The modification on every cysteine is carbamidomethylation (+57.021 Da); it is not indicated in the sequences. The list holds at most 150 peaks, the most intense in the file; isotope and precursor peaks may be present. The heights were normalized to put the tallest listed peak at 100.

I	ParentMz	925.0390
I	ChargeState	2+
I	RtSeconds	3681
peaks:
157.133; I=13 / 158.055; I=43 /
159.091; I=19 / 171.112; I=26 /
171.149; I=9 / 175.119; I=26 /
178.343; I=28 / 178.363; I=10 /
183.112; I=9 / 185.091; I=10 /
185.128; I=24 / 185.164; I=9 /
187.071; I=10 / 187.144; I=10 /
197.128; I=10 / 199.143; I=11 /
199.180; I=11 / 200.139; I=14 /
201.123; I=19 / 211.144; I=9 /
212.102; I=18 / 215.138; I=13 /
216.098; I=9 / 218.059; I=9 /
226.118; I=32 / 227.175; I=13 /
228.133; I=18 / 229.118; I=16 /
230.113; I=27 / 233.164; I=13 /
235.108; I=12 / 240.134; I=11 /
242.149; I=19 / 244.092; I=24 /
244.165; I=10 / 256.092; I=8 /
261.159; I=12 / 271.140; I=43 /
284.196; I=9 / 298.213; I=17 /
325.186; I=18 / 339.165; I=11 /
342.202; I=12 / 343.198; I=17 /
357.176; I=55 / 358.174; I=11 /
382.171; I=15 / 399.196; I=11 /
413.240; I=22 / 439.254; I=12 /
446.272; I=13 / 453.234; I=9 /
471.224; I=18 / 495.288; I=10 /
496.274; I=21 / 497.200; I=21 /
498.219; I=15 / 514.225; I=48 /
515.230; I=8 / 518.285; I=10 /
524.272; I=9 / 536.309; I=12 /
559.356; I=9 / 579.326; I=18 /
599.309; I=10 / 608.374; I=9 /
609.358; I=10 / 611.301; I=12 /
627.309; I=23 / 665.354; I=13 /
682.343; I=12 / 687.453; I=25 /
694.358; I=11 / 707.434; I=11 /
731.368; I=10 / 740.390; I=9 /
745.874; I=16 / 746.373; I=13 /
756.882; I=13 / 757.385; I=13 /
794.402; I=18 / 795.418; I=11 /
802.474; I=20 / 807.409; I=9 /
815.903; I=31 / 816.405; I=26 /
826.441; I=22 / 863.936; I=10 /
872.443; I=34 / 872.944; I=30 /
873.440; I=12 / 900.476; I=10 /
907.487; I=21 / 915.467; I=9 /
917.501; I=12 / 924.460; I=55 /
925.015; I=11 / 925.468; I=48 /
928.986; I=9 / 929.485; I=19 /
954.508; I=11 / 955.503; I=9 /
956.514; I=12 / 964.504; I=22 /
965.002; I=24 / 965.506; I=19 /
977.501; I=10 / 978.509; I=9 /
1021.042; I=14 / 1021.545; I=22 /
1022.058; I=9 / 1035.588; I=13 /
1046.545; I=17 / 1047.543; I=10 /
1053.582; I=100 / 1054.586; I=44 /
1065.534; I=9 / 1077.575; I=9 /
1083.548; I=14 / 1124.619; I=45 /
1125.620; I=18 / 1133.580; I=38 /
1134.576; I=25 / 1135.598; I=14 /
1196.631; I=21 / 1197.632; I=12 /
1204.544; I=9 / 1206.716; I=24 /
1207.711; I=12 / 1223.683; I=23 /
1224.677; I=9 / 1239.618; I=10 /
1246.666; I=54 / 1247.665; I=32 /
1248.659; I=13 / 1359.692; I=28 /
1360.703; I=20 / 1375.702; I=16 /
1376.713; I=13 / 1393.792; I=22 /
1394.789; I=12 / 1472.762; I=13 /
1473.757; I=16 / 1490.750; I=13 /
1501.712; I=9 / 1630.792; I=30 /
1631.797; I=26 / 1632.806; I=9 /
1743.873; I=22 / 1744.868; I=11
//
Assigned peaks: y9 (1053.582), y10 (1124.619), y9 iso1 (1054.586), b2 (230.113), y11 (1223.683), y13 (1393.792), b5-NH3 (496.274), y10 iso1 (1125.620), b2-H2O (212.102), b3-H2O (325.186), b3 (343.198), y13 iso1 (1394.789), b4-NH3 (439.254), b5-H2O (495.288), b6-NH3 (609.358), y4 (518.285), y11 iso1 (1224.677), b6-H2O (608.374)
Sequence: QTLLGLVAPPELVEELK, probability 99%
Mass error: +1.4 ppm
Share of listed intensity explained: 16%
Cleavages seen: 7 of 16
Observed mass: 1848.063 Da
Residues whose order the peaks leave open: Q1-T2, G5-L6, P9-V13, E14-K17
Looks chimeric with: AVVGEEALSSEDLLYLEFLDKFER, 3+, precursor 924.81. Ions: b2 (171.112), y1 (175.119), y4 (579.326), y7 (954.508), y8 (1083.548), y9 (1196.631), y10 (1359.692)

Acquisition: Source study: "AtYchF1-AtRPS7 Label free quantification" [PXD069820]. This one is from Arabidopsis thaliana. Label-free proteomics of Arabidopsis seedlings overexpressing AtYchF1 or AtRPS7 in their respective knockdown mutant backgrounds. Lines expressing interaction-deficient mutant forms are included to assess the functional significance of the YchF1–RPS7 interaction, with Columbia wild type as a control. The peptides result from digestion with trypsin. For these measurements the instrument was Orbitrap Fusion Lumos and fragmentation was done by HCD.